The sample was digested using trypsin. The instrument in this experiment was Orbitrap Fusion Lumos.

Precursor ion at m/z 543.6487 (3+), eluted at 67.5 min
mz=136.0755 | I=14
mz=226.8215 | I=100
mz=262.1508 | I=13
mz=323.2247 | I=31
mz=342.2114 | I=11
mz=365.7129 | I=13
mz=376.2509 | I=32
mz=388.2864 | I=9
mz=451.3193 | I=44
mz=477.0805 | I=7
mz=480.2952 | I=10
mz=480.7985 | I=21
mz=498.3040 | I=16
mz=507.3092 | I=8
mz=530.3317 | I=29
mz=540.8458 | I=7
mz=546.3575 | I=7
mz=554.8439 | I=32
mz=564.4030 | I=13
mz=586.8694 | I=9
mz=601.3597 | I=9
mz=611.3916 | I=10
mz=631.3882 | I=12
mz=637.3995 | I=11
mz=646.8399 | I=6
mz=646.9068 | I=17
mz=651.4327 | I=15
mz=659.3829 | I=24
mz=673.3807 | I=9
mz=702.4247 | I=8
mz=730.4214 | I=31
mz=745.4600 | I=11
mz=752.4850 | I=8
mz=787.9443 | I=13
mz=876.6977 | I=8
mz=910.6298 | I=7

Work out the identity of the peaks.
y_1 (451.3193) | y_2 (564.4030) | y_3 (651.4327) | y_4 (752.4850) | b_1 (376.2509) | b_3 (659.3829) | b_4 (730.4214) | a_3 (631.3882) | a_4 (702.4247)

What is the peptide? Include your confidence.
[TMTpro]-APWAM[Oxidation]TSLK[TMTpro]
Assignment confidence: 0.99
Also possible: nothing close

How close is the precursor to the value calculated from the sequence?
The deviation from the calculated m/z of 543.6490 is -0.6 ppm.